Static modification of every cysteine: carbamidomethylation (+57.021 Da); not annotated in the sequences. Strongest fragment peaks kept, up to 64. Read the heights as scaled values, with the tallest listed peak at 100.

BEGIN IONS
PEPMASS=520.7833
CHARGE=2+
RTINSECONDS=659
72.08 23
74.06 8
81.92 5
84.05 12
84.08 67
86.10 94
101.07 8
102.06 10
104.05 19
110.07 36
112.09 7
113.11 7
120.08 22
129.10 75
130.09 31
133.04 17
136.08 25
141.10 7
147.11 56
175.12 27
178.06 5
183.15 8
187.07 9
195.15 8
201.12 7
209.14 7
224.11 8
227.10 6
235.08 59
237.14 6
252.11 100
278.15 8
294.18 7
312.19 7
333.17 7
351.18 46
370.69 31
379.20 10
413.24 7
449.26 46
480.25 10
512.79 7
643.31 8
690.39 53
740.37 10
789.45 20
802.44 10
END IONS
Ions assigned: 252.11: b2, 86.10: immonium L/I, 129.10: y1-H2O, 84.08: immonium K-NH3, 235.08: b2-NH3, 147.11: y1, 690.39: y6, 351.18: b3, 110.07: immonium H, 130.09: y1-NH3, 72.08: immonium V, 789.45: y7, 104.05: immonium M, 379.20: y3, 480.25: y4, 278.15: y2, 74.06: immonium T, 224.11: a2, 312.19: internal PIT, 413.24: internal PITT, 209.14: internal HV-CO, 333.17: b3-H2O, 294.18: internal PIT-H2O, 237.14: internal HV
Match: NHVPITTMK 0.99
Modifications: none
Molecular formula: C45H77N13O13S
Precursor mass error: +3.5 ppm
Share of listed intensity explained: 72%
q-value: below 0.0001
Protein match: Semaphorin-3C (Sema3c, Q62181)
Species: Mus musculus
Stretches of unproven order: N1-H2, P4-I5

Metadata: Species: Mus musculus. Recorded for this sample: strain: GAN-KP gastric cancer cells; material: extracellular vesicles from conditioned medium. The protease used was trypsin. Spectra were acquired on Q Exactive.